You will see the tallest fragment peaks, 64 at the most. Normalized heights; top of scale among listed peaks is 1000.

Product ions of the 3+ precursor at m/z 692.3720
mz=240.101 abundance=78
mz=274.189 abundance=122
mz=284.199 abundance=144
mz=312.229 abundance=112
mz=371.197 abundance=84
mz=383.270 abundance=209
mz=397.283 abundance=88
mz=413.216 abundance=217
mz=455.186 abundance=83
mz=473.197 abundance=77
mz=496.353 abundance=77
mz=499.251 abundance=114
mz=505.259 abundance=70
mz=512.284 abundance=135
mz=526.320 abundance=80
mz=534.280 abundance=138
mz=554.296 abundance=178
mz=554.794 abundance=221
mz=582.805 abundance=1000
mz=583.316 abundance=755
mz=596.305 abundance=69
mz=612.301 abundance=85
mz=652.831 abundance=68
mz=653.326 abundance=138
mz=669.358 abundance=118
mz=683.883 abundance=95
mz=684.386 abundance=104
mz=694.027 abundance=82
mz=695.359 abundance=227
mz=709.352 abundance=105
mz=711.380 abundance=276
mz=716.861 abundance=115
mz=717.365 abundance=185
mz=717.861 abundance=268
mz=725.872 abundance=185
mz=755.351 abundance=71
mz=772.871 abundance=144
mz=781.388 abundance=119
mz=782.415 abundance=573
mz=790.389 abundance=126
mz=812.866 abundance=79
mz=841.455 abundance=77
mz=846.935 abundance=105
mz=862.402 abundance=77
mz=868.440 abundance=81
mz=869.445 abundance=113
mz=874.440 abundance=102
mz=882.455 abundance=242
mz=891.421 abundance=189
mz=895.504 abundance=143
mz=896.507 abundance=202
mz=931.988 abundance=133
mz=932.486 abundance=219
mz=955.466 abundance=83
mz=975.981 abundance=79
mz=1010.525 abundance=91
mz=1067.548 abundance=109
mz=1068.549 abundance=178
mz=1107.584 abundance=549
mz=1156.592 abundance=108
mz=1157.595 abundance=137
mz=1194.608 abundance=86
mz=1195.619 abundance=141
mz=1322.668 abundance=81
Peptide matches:
* VLVAIEQQSPDIAQAVHEK | 50%
* VLVALEQQSPDIAQAVHEK | 50%
Leucine and isoleucine cannot be told apart here.
Measured neutral mass: 2074.094 Da
Peak identities, assuming the first:
m/z 583.316: y(5)
m/z 782.415: y(7)
m/z 1107.584: y(10)
m/z 711.380: y(6)
m/z 717.861: y(13)-NH3++ isotope
m/z 882.455: y(16)++
m/z 554.794: y(10)++ isotope
m/z 932.486: y(17)++ isotope
m/z 413.216: y(3)
m/z 383.270: b(4)
m/z 717.365: y(13)-NH3++
m/z 725.872: y(13)++
m/z 554.296: y(10)++
m/z 284.199: internal LVA
m/z 895.504: y(8)
m/z 653.326: y(12)-NH3++
m/z 512.284: y(4)
m/z 931.988: y(17)++
m/z 790.389: y(14)++
m/z 781.388: y(14)-H2O++
m/z 716.861: y(13)-H2O++
m/z 499.251: internal IEQQ
m/z 312.229: b(3)
m/z 846.935: y(15)++
m/z 1010.525: y(9)
m/z 397.283: internal LVAI
m/z 1194.608: y(11)
m/z 371.197: internal IEQ
m/z 1322.668: y(12)
m/z 496.353: b(5)
m/z 473.197: internal EQQS
m/z 596.305: internal PDIAQA
m/z 652.831: y(12)-H2O++

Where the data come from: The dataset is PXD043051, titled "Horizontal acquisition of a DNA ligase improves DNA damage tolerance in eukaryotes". Material from Adineta vaga was analysed. Sample details: material: whole animal soluble protein extract. Proteins were cut into peptides with trypsin. Tandem mass spectra were obtained on timsTOF Pro.